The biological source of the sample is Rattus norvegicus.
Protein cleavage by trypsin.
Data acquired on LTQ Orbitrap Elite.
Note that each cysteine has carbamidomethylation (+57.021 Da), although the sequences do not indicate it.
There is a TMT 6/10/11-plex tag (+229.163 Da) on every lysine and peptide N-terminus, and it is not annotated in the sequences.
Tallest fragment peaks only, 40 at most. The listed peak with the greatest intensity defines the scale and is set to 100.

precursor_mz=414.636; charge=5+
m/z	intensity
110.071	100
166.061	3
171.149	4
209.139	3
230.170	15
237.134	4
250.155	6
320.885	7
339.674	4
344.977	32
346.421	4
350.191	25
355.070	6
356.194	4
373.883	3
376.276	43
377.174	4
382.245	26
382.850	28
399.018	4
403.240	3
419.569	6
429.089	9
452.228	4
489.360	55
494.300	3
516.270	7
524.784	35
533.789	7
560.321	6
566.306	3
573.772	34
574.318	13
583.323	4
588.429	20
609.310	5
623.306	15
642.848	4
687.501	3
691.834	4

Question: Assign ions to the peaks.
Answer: H immonium (110.071) | internal-VH-CO (209.139) | cleaved tag (230.170) | internal-VH (237.134) | y1 (376.276) | b7+++ (382.850) | b5-H3PO4++ (403.240) | b5++ (452.228) | y2 (489.360) | b7-H3PO4++ (524.784) | b7++ (573.772) | b8-H3PO4++ (574.318) | y3 (588.429) | b8++ (623.306) | b9-H3PO4++ (642.848) | y4 (687.501) | b9++ (691.834)

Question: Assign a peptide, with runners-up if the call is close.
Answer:
* RRHS(+79.97)GQDVHVVLK (0.99)

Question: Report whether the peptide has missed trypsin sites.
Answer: Missed sites: 2, after R1 and R2.